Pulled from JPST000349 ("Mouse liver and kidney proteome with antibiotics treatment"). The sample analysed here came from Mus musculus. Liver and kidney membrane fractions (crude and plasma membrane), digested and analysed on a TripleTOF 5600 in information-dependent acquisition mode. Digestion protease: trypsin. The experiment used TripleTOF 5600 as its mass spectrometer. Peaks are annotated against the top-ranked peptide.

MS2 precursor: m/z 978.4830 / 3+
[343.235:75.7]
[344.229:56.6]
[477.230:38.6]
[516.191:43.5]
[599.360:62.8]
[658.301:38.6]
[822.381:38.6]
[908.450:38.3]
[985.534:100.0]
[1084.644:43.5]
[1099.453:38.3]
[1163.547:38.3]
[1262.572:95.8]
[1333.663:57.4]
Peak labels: y3 +PVK at 343.24, y6 +GAQ at 599.36, y10 at 985.53, b10 at 1163.55, b11 +V at 1262.57, y26-NH3(2+) at 1333.66
Potential peptides:
- SYLNAHGSFWVAESGDQVVGMVGAQPVK (possible)
Observed mass: 2932.427 Da